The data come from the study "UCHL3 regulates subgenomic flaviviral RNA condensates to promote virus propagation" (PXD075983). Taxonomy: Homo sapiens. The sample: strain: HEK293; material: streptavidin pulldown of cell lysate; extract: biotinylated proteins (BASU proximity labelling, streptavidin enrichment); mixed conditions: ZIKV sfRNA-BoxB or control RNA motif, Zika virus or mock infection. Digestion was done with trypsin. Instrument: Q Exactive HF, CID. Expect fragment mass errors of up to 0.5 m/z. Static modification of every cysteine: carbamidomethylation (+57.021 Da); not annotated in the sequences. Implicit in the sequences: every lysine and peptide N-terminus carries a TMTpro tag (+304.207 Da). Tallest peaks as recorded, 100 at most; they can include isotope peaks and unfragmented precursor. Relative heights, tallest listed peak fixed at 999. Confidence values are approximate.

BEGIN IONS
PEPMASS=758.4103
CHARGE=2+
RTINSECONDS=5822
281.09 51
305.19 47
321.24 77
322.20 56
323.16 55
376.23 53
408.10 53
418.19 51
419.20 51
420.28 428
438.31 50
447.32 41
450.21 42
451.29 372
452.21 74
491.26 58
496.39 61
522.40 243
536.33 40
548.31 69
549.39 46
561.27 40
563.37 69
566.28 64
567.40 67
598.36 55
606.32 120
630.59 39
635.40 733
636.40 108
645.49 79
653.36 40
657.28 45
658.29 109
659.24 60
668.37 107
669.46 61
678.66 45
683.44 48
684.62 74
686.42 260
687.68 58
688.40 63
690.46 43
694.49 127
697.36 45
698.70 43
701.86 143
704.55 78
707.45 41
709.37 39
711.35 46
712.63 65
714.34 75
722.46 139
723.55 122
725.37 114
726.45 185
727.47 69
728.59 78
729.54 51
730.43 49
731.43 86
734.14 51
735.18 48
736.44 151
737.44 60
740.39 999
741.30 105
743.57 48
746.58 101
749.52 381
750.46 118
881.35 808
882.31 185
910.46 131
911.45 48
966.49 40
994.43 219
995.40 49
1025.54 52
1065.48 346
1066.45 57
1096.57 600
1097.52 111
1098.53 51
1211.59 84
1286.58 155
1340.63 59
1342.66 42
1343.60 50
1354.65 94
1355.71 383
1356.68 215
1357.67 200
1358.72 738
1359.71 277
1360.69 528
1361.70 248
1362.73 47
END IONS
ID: DWCDLAK (secure)
Formula: C55[13C]14H108N12[15N]4O19S | Mass error: +0.8 ppm | Backbone bonds with an ion: 6 of 6 | Protein match: DNA polymerase alpha catalytic subunit (POLA1, P09884) | Residues: 1083-1089 | Measured neutral mass: 1514.806 Da | Order not fixed by the main ion series: none
Explained peaks: y1 (451.29), y2 (522.40), y3 (635.40), y4 (750.46), y5 (910.46), y6 (1096.57), b1 (420.28), b2 (606.32), b4 (881.35), b5 (994.43), b6 (1065.48), a5 (966.49), prec-H2O++ (749.52), y1 isotope (452.21), y3 isotope (636.40), b4 isotope (882.31), y5 isotope (911.45), b5 isotope (995.40), b6 isotope (1066.45), y6 isotope (1097.52)